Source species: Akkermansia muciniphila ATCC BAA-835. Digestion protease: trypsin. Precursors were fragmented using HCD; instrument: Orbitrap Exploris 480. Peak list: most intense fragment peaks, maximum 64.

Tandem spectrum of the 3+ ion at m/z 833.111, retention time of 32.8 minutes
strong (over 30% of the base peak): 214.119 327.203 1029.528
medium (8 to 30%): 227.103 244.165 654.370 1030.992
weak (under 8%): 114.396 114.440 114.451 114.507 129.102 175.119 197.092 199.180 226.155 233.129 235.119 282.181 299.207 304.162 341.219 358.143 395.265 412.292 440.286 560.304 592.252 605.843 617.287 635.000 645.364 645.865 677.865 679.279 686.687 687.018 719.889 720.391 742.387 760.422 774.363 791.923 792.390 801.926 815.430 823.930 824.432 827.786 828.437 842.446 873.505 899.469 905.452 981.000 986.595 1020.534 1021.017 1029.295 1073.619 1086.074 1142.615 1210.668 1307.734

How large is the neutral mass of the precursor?
With 1.00728 as the proton mass, (m/z − 1.00728) × 3 = 2496.311 Da.

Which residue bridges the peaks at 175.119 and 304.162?
The two peaks differ by 129.043; this matches glutamate (E), residue mass 129.043.

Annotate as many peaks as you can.
  175.119 y_1
  304.162 y_2
  617.287 y_5
  677.865 y_11^2
  742.387 y_12^2
  791.923 y_13^2
  842.446 y_14^2
  899.469 y_15^2
  981.000 y_16^2
  1029.528 y_17^2
  1086.074 y_18^2
  1142.615 y_19^2
  214.119 b_2
  327.203 b_3
  440.286 b_4
  1021.017 y_17-17^2
  197.092 b_2-17
  299.207 a_3
  412.292 a_4
  341.219 internal NLI

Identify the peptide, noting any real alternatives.
VNLIPYNTVEGLPWKRPSEER, 99%